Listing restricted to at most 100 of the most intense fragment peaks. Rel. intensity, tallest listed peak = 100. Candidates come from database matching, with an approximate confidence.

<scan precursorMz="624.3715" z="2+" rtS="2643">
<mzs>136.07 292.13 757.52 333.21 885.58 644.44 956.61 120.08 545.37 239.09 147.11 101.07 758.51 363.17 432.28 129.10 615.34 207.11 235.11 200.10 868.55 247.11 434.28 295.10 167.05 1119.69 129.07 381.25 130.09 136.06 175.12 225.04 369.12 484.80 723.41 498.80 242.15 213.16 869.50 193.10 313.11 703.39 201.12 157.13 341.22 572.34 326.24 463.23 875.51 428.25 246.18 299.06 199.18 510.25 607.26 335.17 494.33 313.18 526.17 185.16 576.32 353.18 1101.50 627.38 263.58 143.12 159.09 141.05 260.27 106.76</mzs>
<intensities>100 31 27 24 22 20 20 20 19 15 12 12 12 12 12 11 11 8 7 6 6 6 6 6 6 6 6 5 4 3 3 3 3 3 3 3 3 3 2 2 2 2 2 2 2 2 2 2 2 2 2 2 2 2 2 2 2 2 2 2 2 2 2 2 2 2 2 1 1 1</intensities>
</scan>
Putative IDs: {"GAYAQLVLVSVK": "very high"}
Chemical formula: C58H98N14O16 | Precursor mass error: -0.1 ppm | Intensity explained: 72% | Backbone bonds with an ion: 10 of 11 | Protein's organism: Bacillus subtilis | Observed mass: 1246.728 Da | Order not shown by the fragments: G1-A2
Ion assignments:
imm(Y): 136.07
b_3: 292.13
y_7: 757.52
y_3: 333.21
y_8: 885.58
y_6: 644.44
y_9: 956.61
y_5: 545.37
y_1: 147.11
a_2: 101.07
b_4: 363.17
y_4: 432.28
y_1-H2O: 129.10
internal AY-CO: 207.11
internal AY: 235.11
internal AQ: 200.10
y_8-NH3: 868.55
y_8-H2O(2+): 434.28
y_10: 1119.69
b_2: 129.07
y_1-NH3: 130.09
internal LV: 213.16
b_7: 703.39
internal QLV: 341.22
internal LVL: 326.24
y_2: 246.18
a_4: 335.17
internal LV-CO: 185.16

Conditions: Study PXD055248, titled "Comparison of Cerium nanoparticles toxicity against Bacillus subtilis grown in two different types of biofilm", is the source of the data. Sampled organism(s): Bacillus subtilis. The sample: strain: NCIB3610. Proteolysis: trypsin. Acquisition instrument: Q Exactive.